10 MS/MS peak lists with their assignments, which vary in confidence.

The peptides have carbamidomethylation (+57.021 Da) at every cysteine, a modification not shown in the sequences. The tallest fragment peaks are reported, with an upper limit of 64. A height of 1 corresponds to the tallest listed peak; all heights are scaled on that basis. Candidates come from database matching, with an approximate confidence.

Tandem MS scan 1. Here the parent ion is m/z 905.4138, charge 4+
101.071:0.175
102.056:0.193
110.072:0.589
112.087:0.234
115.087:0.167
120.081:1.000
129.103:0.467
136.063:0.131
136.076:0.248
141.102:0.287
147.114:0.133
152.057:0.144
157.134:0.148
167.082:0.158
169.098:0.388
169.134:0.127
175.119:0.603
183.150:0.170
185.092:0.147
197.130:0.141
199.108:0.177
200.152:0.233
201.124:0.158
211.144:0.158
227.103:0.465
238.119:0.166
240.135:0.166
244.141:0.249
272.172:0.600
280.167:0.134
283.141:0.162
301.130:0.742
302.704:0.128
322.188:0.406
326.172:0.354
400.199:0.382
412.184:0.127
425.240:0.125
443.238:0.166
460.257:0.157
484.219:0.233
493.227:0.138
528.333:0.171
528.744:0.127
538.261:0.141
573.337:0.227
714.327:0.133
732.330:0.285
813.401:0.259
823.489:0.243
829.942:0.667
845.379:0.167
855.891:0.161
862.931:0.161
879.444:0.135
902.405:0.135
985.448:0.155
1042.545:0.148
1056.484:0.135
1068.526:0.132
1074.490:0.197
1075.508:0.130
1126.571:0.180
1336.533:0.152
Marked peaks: y1+ +R (175.119) | y2+ +P (272.172) | y4+ +TS (460.257) | y5+ +I (573.337) | y7+ +HI (823.489) | y10+ +GMD (1126.571) | y15++ (813.401) | y16++ +V (862.931) | y20++ (1068.526) | b2+ +YH (301.130) | b3+ +V (400.199) | b7+ (732.330) | b11+ (1074.490) | b7-H2O+ (714.327) | b10-H2O+ (985.448) | b10-H2O++ (493.227) | b11-H2O+ (1056.484) | b11-H2O++ (528.744) | int(PA-CO) (141.102) | int(PS-H2O) (167.082) | int(PA) (169.098) | int(PS) (185.092) | int(PAN) (283.141) | int(PANE) (412.184) | imm E (102.056) | imm H (110.072) | imm R-NH3 (112.087) | imm F (120.081) | imm Y (136.076)
Possible identities: {"YHVSSTGPSSALES(ph)PANEVGASHFGMDHIITSPR": 0.75, "YHVSSTGPS(ph)SALESPANEVGASHFGMDHIITSPR": 0.05, "YHVSSTGPSS(ph)ALESPANEVGASHFGMDHIITSPR": 0.05, "anything else": 0.15}
The fragments leave the site open.
Protein match: HTH CENPB-type domain-containing protein (NCU00392, Q7RYR8)
Taxon: Neurospora crassa

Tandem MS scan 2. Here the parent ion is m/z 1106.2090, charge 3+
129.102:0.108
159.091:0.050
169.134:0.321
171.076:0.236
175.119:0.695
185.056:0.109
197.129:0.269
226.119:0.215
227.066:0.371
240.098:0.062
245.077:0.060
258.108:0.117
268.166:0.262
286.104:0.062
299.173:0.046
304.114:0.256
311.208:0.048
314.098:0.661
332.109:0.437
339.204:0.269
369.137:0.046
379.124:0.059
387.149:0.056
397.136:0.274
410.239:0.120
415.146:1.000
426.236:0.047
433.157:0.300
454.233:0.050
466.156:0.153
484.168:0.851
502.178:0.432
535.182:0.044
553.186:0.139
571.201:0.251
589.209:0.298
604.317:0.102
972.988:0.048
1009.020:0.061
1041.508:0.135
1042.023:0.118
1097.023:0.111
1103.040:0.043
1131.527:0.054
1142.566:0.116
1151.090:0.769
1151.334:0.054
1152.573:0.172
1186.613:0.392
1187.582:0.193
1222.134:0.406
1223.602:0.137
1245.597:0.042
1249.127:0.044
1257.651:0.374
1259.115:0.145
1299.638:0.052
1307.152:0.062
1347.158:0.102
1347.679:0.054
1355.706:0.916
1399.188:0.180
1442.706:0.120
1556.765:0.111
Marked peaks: y1+ +R (175.119) | y4+ +KWD (604.317) | y16++ (972.988) | y20++ (1151.090) | y21++ +A (1186.613) | y22++ +A (1222.134) | y23++ +A (1257.651) | y24++ +V (1307.152) | y25++ +P (1355.706) | y27++ +SS (1442.706) | b2+ +(ac)-SD (245.077) | b3+ +S (332.109) | b4+ +T (433.157) | y20-NH3++ (1142.566) | y23-NH3++ (1249.127) | b2-H2O+ (227.066) | b3-H2O+ (314.098) | b4-H2O+ (415.146) | b5-H2O+ (502.178) | b6-H2O+ (589.209) | a3+ (304.114) | int(PV-CO) (169.134) | int(PV) (197.129) | int(PVA) (268.166) | int(PVAA) (339.204) | int(PVAAA) (410.239) | imm W (159.091)
Possible identities: {"(ac)-SDSTSSPVAAAPSTAMTRPVSEALLNEKWDR": 0.90}
Calculated mass: 3315.6041 Da
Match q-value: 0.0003
Protein match: MICOS complex subunit mic10 (mic10, Q7RYI0)
Taxon: Neurospora crassa

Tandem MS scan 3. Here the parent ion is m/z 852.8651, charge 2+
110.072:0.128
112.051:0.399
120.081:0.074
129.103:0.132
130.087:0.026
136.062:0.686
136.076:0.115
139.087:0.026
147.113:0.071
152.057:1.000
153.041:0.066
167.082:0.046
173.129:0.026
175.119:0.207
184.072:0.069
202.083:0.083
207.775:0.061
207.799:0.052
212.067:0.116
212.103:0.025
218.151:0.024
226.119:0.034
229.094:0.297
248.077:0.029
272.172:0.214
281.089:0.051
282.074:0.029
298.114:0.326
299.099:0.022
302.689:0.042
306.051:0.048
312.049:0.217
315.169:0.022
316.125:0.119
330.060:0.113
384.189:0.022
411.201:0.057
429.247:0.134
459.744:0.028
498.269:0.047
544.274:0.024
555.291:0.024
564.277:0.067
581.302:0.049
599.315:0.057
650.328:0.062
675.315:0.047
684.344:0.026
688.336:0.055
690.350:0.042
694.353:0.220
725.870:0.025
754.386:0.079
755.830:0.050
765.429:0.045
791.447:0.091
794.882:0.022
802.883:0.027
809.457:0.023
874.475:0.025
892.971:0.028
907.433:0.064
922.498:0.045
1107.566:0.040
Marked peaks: y1+ +K (147.113) | y2+ +A (218.151) | y4+ +PN (429.247) | y8+ (907.433) | b2+ +NN (229.094) | b3+ +S (316.125) | y1-H2O+ (129.103) | y1-NH3+ (130.087) | y3-NH3+ (315.169) | y5-H3PO4+ (498.269) | y6-H3PO4+ (599.315) | y8-H3PO4+ (809.457) | b2-NH3+ (212.067) | b3-H2O+ (298.114) | b3-NH3+ (299.099) | b4-H2O+ (411.201)
Possible identities: {"NNSIS(ph)TTPITS(ph)PNAK": 0.55, "NNSISTT(ph)PITS(ph)PNAK": 0.20, "NNSIST(ph)TPITS(ph)PNAK": 0.15}
The fragments leave the site open.
Protein match: C2H2-type domain-containing protein (NCU09252, Q7SF58)
Taxon: Neurospora crassa

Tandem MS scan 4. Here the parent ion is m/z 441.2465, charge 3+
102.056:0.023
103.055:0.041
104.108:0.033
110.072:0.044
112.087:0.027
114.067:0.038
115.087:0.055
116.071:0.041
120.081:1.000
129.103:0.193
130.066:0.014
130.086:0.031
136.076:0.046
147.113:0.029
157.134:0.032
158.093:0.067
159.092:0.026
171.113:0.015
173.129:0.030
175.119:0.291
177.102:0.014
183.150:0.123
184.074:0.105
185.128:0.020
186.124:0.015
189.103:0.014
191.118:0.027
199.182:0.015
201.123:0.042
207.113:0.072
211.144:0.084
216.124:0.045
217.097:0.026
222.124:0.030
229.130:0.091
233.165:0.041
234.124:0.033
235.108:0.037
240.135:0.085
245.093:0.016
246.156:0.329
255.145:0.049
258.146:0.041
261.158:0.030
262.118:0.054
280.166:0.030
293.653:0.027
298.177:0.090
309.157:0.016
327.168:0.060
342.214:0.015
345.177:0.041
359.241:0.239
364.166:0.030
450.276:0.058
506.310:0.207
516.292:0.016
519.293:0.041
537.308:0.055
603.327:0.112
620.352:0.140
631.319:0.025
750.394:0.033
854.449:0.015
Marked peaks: y1+ +R (175.119) | y2+ +A (246.156) | y3+ +L (359.241) | y4+ +F (506.310) | y5+ +N (620.352) | y7+ +SF (854.449) | b2+ +EK (258.146) | y1-NH3+ (158.093) | y2-NH3+ (229.130) | y3-NH3+ (342.214) | y5-NH3+ (603.327) | y6-NH3+ (750.394) | b2-H2O+ (240.135) | b4-H2O+ (450.276) | b5-H2O+ (537.308) | a1+ (102.056) | int(LA-CO) (157.134) | int(LS-CO) (173.129) | int(PL-CO) (183.150) | int(LA) (185.128) | int(LS) (201.123) | int(SF-CO) (207.113) | int(PL) (211.144) | int(SF-H2O) (217.097) | int(FL-CO) (233.165) | int(FN-CO) (234.124) | int(SF) (235.108) | int(FL) (261.158) | int(FN) (262.118) | int(PLS-H2O) (280.166) | int(PLS) (298.177) | imm R-NH3 (112.087) | imm F (120.081)
Possible identities: {"EKPLSFNFLAR": 0.99}
Calculated mass: 1320.7190 Da
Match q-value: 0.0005
Protein match: Chromatin remodeling complex subunit (arp-8, Q7SBR8)
Taxon: Neurospora crassa

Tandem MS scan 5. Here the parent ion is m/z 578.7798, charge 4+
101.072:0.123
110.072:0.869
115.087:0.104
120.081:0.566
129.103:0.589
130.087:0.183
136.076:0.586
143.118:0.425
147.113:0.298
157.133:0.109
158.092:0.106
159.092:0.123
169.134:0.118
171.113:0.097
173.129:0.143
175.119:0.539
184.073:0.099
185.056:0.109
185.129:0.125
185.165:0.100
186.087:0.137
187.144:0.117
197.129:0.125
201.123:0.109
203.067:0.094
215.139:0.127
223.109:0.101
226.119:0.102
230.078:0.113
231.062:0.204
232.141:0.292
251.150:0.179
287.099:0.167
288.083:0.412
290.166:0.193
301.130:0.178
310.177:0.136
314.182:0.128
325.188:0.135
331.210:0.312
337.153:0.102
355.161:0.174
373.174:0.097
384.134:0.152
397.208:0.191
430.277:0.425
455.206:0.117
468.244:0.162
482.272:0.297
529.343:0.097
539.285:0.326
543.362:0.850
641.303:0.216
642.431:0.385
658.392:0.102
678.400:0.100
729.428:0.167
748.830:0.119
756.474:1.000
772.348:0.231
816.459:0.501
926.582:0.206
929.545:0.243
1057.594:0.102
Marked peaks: y1+ +K (147.113) | y2+ +Y (310.177) | y3+ +S (397.208) | y4+ +A (468.244) | y5+ +A (539.285) | b2+ +GI (171.113) | y1-H2O+ (129.103) | y1-NH3+ (130.087) | b13-NH3++ (748.830) | a2+ (143.118) | imm H (110.072) | imm F (120.081) | imm Y (136.076)
Possible identities: {"GIYHLSNCLCHASFIAASYK": 0.90}
Calculated mass: 2311.0878 Da
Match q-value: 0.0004
Protein match: Phosphatidylethanolamine N-methyltransferase (chol-1, Q7SAJ6)
Taxon: Neurospora crassa

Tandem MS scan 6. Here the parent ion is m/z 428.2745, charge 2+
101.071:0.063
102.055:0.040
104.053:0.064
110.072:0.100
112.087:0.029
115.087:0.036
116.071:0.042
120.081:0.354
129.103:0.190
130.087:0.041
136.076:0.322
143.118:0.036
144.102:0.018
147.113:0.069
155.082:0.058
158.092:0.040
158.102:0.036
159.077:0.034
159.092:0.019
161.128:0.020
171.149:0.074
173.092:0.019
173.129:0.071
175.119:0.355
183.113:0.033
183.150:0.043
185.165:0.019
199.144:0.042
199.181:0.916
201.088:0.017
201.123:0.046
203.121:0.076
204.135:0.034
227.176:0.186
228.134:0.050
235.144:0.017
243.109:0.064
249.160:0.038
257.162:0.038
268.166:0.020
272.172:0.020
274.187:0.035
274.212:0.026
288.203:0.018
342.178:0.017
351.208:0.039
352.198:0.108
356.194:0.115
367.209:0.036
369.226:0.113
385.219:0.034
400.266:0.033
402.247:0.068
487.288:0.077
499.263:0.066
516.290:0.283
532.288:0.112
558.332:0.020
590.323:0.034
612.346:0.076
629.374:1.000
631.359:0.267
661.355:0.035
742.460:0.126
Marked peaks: y1+ +R (175.119) | y2+ +V (274.187) | y3+ +Q (402.247) | y4+ +N (516.290) | y5+ +L (629.374) | y6+ +I (742.460) | b2+ +LI (227.176) | y1-NH3+ (158.092) | y2-NH3+ (257.162) | y3-NH3+ (385.219) | y4-NH3+ (499.263) | y5-NH3+ (612.346) | a2+ (199.181) | int(LN) (228.134) | int(NQ) (243.109) | int(NQV) (342.178) | int(LNQ) (356.194) | imm Q (101.071) | imm R-NH3 (112.087)
Possible identities: {"LILNQVR": 0.99}
Calculated mass: 854.5338 Da
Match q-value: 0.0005
Protein match: GTPase FZO1 (uvs-5, Q7RXS3)
Taxon: Neurospora crassa

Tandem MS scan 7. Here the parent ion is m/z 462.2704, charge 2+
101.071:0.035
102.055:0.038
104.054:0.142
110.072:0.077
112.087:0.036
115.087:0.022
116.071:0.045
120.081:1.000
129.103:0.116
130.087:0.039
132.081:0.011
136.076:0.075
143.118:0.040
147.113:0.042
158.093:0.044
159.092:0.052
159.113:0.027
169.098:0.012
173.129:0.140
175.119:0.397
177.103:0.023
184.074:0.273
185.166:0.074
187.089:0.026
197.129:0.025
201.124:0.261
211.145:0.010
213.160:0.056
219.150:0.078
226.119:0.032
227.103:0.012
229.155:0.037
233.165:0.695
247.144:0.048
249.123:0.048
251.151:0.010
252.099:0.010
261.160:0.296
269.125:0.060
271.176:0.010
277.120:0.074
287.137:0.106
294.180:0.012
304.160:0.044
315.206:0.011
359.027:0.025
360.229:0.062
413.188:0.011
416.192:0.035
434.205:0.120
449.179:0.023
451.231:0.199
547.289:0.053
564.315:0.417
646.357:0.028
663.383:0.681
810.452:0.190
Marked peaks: y1+ +R (175.119) | y2+ +E (304.160) | y3+ +F (451.231) | y4+ +L (564.315) | y5+ +V (663.383) | y6+ +F (810.452) | b2+ +LF (261.160) | b3+ +V (360.229) | y1-NH3+ (158.093) | y2-NH3+ (287.137) | y3-NH3+ (434.205) | y4-NH3+ (547.289) | y5-NH3+ (646.357) | a2+ (233.165) | int(VL-CO) (185.166) | int(VL) (213.160) | int(FV-CO) (219.150) | int(FV) (247.144) | int(FE-CO) (249.123) | int(FE) (277.120) | imm E (102.055) | imm R-NH3 (112.087) | imm F (120.081)
Possible identities: {"LFVLFER": 0.99}
Calculated mass: 922.5276 Da
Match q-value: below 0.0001
Protein match: RIC8 (ric8, Q7SD74)
Taxon: Neurospora crassa

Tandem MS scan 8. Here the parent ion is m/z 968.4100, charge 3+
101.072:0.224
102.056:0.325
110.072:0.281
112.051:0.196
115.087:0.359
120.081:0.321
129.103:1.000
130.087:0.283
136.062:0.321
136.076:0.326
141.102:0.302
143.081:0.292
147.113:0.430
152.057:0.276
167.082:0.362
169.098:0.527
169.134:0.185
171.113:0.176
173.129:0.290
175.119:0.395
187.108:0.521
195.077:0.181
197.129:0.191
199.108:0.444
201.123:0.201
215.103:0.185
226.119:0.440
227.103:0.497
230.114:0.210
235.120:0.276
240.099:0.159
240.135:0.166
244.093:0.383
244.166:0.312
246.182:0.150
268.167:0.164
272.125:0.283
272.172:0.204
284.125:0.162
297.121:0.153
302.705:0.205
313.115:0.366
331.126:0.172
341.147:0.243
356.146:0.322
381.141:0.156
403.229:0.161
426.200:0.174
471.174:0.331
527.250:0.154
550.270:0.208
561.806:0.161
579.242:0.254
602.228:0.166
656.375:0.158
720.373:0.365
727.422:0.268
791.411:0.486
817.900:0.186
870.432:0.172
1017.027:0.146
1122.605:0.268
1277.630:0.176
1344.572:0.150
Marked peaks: y1+ +K (147.113) | y4+ +NAA (403.229) | y5+ +M(ox) (550.270) | y7+ +GI (720.373) | y8+ +A (791.411) | b2+ +AA (143.081) | b3+ +E (272.125) | y1-H2O+ (129.103) | y1-NH3+ (130.087) | y2-NH3+ (201.123) | y7-CH4SO+ (656.375) | b12-H3PO4+ (1344.572) | a2+ (115.087) | imm E (102.056)
Possible identities: {"AAEMKDEEEIS(ph)EPEEDSIAGIM(ox)NAAK": 0.70, "AAEMKDEEEISEPEEDS(ph)IAGIM(ox)NAAK": 0.20}
The fragments leave the site open.
Protein match: Translocation complex component (NCU00169, Q7RXN9)
Taxon: Neurospora crassa

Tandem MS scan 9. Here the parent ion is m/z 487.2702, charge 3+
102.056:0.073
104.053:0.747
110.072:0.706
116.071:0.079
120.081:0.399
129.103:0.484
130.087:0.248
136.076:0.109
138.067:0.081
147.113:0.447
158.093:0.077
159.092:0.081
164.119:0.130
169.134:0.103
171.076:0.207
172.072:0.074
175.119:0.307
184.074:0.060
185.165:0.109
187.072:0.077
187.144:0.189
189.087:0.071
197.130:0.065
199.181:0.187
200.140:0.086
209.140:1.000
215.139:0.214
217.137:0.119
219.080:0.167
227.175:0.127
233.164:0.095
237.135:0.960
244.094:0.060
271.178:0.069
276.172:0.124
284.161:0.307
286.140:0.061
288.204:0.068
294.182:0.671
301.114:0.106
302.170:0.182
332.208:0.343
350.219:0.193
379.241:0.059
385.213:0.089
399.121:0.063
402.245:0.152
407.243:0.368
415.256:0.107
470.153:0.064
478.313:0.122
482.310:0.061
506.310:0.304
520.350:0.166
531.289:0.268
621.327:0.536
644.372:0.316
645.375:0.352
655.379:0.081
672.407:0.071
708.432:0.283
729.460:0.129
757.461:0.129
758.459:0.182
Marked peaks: y1+ +K (147.113) | y2+ +F (294.182) | y4+ +II (520.350) | y6+ +ST (708.432) | b2+ +HV (237.135) | b3+ +I (350.219) | b4+ +G (407.243) | b5+ +V (506.310) | y1-H2O+ (129.103) | y1-NH3+ (130.087) | y2-H2O+ (276.172) | b3-H2O+ (332.208) | b6-H2O++ (302.170) | a2+ (209.140) | a5+ (478.313) | int(ST-H2O) (171.076) | int(TI-CO) (187.144) | int(ST) (189.087) | int(TI-H2O) (197.130) | int(II-CO) (199.181) | int(TI) (215.139) | int(MS) (219.080) | int(II) (227.175) | int(STII) (415.256) | imm M (104.053) | imm H (110.072) | imm F (120.081)
Possible identities: {"HVIGVDMSTIIFK": 0.99}
Calculated mass: 1458.7905 Da
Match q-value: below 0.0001
Protein match: Protein arginine N-methyltransferase 1 (prm-1, Q7SD47)
Taxon: Neurospora crassa

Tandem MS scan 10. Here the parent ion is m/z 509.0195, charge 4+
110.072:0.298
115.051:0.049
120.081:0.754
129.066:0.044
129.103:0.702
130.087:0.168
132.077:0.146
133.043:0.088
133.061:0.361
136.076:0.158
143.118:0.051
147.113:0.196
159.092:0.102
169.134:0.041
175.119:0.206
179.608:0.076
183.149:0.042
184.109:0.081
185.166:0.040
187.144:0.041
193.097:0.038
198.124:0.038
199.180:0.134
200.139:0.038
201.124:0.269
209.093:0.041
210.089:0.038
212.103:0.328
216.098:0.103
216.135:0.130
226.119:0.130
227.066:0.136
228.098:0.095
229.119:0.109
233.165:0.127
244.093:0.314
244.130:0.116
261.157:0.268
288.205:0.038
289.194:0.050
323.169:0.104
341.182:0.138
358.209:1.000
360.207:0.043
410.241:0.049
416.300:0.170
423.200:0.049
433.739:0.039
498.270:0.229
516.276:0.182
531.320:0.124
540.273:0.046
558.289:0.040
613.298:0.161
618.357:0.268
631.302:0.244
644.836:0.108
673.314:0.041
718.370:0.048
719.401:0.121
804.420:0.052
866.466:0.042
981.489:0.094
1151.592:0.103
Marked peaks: y1+ +K (147.113) | y2+ +N (261.157) | y3+ +P (358.209) | y3++ (179.608) | y5+ +GT (516.276) | y6+ +D (631.302) | b2+ +DQ (244.093) | b5+ +SKV (558.289) | b6+ +D (673.314) | y1-H2O+ (129.103) | y1-NH3+ (130.087) | y2-NH3+ (244.130) | y3-NH3+ (341.182) | y5-H2O+ (498.270) | y6-H2O+ (613.298) | b2-NH3+ (227.066) | b5-H2O+ (540.273) | a2+ (216.098) | int(PN-CO) (184.109) | int(SK-H2O) (198.124) | int(ID-CO) (201.124) | int(PN) (212.103) | int(SK) (216.135) | int(ID) (229.119) | imm F (120.081)
Possible identities: {"DQSKVDKFLIDLDGTPNK": 0.90}
Calculated mass: 2032.0477 Da
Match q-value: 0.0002
Protein match: Enolase (emp-7, Q7RV85)
Taxon: Neurospora crassa

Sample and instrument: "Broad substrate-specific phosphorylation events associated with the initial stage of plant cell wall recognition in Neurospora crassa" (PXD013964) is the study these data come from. Organism of origin: Neurospora crassa. enzyme=trypsin. Mass spectrometer: Q Exactive.